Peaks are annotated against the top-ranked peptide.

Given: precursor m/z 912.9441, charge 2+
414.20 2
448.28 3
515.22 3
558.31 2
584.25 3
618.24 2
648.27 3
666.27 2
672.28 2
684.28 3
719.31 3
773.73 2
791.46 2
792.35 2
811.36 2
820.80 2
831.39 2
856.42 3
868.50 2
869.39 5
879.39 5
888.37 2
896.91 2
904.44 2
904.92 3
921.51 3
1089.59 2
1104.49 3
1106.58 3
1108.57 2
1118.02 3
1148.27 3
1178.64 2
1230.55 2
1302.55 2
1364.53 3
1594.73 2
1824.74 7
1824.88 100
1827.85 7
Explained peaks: 1824.88 -> prec, 648.27 -> b7, 719.31 -> b8, 1106.58 -> y8, 448.28 -> y4, 904.44 -> prec-NH3^2, 791.46 -> y6, 888.37 -> b9-NH3, 831.39 -> b15-NH3^2
Ranked matches:
#1 NFGGGNTAWEEK[hydroxyisobutyryl]TLSK: 0.35
Precursor neutral mass: 1823.874 Da

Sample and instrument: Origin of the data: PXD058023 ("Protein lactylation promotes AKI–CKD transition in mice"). Species of origin: Mus musculus. Sample conditions: material: kidney. Enzyme: trypsin. The instrument in this experiment was timsTOF Pro. Fragment peaks have been charge-reduced to 1+ wherever their charge could be determined.